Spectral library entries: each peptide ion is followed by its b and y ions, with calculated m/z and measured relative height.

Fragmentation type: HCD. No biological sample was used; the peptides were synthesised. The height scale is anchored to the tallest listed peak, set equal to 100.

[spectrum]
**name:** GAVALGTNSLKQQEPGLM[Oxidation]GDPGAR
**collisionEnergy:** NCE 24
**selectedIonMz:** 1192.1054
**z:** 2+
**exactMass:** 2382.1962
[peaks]
400.230 <100> [y4]
986.472 <22> [y10]
1397.738 <11> [b14]
1983.980 <22> [b20]

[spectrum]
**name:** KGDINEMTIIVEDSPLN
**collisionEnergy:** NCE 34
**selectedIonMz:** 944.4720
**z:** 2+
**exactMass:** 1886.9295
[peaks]
133.061 <7> [y1]
246.145 <17> [y2]
301.151 <2> [b3]
343.198 <100> [y3]
414.235 <4> [b4]
430.230 <14> [y4]
445.208 <3> [b8++]
501.750 <4> [b9++]
558.292 <8> [b10++]
607.826 <2> [b11++]
657.320 <7> [b6]
674.299 <3> [y6]
773.368 <4> [y7]
788.361 <14> [b7]
889.408 <18> [b8]
1002.492 <43> [b9]
1115.577 <38> [b10]
1214.645 <14> [b11]
1545.746 <3> [b14]

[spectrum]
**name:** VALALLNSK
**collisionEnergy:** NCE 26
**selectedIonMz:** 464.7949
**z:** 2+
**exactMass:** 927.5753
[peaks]
171.113 <53> [b2]
234.145 <4> [y2]
284.197 <18> [b3]
287.682 <2> [y5++]
348.188 <14> [y3]
355.234 <8> [b4]
379.742 <15> [y7++]
415.261 <1> [y8++]
461.272 <24> [y4]
468.318 <3> [b5]
574.356 <51> [y5]
645.393 <83> [y6]
758.477 <100> [y7]
829.514 <40> [y8]

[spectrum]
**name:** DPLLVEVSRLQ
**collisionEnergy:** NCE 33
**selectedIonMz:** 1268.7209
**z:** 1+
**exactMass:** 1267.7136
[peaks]
326.171 <5> [b3]
439.255 <7> [b4]
503.294 <1> [y4]
538.324 <5> [b5]
602.362 <7> [y5]
667.366 <7> [b6]
766.435 <4> [b7]
1009.568 <5> [b9]
1056.641 <2> [y9]
1122.652 <3> [b10]
1153.694 <100> [y10]

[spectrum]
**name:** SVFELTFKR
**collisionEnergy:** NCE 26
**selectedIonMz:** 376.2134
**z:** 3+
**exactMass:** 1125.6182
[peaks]
175.119 <8> [y1]
187.108 <16> [b2]
276.169 <2> [y4++]
303.214 <3> [y2]
332.711 <17> [y5++]
397.232 <14> [y6++]
450.282 <11> [y3]
470.766 <100> [y7++]
520.300 <4> [y8++]
551.330 <31> [y4]
664.414 <57> [y5]
793.457 <17> [y6]

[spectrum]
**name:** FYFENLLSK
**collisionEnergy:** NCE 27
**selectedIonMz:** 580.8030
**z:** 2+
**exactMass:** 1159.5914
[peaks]
147.113 <2> [y1]
234.145 <7> [y2]
311.139 <27> [b2]
347.229 <4> [y3]
425.737 <5> [y7++]
458.207 <2> [b3]
460.313 <2> [y4]
507.269 <4> [y8++]
574.356 <7> [y5]
703.398 <18> [y6]
850.467 <100> [y7]
1013.530 <14> [y8]

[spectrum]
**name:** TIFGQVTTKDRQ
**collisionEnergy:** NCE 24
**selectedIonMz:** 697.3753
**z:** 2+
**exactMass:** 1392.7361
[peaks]
215.139 <21> [b2]
303.178 <11> [y2]
362.207 <5> [b3]
418.204 <6> [y3]
419.229 <2> [b4]
488.265 <3> [y8++]
516.775 <13> [y9++]
546.299 <4> [y4]
547.287 <4> [b5]
590.309 <100> [y10++]
624.341 <11> [b11++]
646.356 <5> [b6]
646.852 <5> [y11++]
647.347 <9> [y5]
747.404 <1> [b7]
748.395 <20> [y6]
847.463 <10> [y7]
848.451 <3> [b8]
975.522 <3> [y8]
1032.543 <10> [y9]
1091.573 <4> [b10]
1179.612 <14> [y10]

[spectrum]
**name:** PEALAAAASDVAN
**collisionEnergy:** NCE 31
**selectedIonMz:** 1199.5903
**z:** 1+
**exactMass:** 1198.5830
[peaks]
133.061 <1> [y1]
204.098 <3> [y2]
227.103 <28> [b2]
298.140 <97> [b3]
303.166 <2> [y3]
411.224 <56> [b4]
482.261 <67> [b5]
505.225 <2> [y5]
553.298 <100> [b6]
576.262 <2> [y6]
624.335 <92> [b7]
647.299 <5> [y7]
695.372 <43> [b8]
718.337 <4> [y8]
782.404 <13> [b9]
789.374 <1> [y9]
897.431 <57> [b10]
996.500 <18> [b11]
1067.537 <6> [b12]

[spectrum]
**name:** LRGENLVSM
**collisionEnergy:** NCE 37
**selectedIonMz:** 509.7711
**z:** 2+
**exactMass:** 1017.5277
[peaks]
150.058 <70> [y1]
237.090 <79> [y2]
270.192 <4> [b2]
285.653 <2> [b5++]
336.159 <5> [y3]
342.195 <2> [b6++]
435.246 <2> [b8++]
449.243 <3> [y4]
456.257 <12> [b4]
570.299 <67> [b5]
683.383 <100> [b6]
782.452 <42> [b7]
869.484 <7> [b8]